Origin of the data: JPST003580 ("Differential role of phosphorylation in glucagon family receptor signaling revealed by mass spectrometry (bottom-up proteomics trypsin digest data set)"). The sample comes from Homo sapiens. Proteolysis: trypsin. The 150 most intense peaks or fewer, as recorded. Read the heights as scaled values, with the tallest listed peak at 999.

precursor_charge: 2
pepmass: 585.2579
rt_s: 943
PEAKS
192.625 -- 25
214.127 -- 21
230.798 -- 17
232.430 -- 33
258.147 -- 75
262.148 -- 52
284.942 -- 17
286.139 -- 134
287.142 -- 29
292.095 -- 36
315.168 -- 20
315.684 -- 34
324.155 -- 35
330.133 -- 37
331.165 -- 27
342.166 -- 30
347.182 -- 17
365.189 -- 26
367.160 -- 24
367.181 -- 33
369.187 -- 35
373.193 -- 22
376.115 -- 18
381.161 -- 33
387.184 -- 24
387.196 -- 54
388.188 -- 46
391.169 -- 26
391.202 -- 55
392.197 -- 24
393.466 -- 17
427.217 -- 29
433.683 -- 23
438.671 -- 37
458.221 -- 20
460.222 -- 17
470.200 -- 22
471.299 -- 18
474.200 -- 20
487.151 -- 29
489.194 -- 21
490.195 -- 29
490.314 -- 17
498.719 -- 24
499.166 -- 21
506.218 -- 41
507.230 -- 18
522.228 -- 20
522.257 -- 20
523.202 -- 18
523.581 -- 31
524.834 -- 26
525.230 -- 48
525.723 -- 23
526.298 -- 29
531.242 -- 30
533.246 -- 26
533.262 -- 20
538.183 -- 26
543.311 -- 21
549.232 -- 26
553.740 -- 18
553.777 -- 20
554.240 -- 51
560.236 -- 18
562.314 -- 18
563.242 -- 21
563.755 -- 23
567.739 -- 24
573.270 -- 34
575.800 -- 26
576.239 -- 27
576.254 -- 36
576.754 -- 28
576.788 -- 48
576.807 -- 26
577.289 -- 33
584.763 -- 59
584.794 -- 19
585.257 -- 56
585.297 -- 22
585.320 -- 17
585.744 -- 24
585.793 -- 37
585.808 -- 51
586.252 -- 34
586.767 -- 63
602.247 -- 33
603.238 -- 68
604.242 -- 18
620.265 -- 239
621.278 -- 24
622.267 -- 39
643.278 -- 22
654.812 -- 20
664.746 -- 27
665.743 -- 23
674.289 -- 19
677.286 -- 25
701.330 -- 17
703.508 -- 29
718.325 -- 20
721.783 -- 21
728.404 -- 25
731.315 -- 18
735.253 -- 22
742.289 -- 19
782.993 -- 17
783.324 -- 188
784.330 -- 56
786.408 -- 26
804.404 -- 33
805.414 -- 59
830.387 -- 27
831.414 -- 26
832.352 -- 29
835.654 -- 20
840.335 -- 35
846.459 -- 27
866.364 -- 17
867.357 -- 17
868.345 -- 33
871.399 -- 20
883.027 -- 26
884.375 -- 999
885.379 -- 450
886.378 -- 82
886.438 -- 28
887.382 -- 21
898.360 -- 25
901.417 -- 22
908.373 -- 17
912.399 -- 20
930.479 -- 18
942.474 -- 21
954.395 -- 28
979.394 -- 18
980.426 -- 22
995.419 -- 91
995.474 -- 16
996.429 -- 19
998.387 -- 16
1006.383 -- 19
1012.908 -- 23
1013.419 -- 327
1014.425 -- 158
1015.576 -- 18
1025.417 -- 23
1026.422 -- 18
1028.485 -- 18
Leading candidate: [+57.0215]-VETYNDESR
ID confidence: 85%
Modifications: carbamidomethylation on the N-terminus
Formula: C47H72N14O21
Mass error: +1.4 ppm
Intensity explained: 51%
Bond coverage: 6 of 8
Protein: Replication protein A 70 kDa DNA-binding subunit (RPA1, P27694)
Residues: 578-586
Taxon: Homo sapiens
Order taken from the database: D6-E7, S8-R9
Peak assignments: 258.147 = a2; 262.148 = y2; 286.139 = b2; 287.142 = b2 13C; 387.184 = b3; 433.683 = y7-H2O++; 489.194 = y4-NH3; 506.218 = y4; 576.254 = parent-H2O++; 576.754 = parent-H2O++ 13C; 585.257 = parent++; 602.247 = y5-H2O; 603.238 = y5-NH3; 604.242 = y5-NH3 13C; 620.265 = y5; 783.324 = y6; 784.330 = y6 13C; 866.364 = y7-H2O; 867.357 = y7-NH3; 884.375 = y7; 885.379 = y7 13C; 886.378 = y7 13C2; 887.382 = y7 13C3; 908.373 = b7; 995.419 = y8-H2O; 996.429 = y8-H2O 13C; 1013.419 = y8; 1014.425 = y8 13C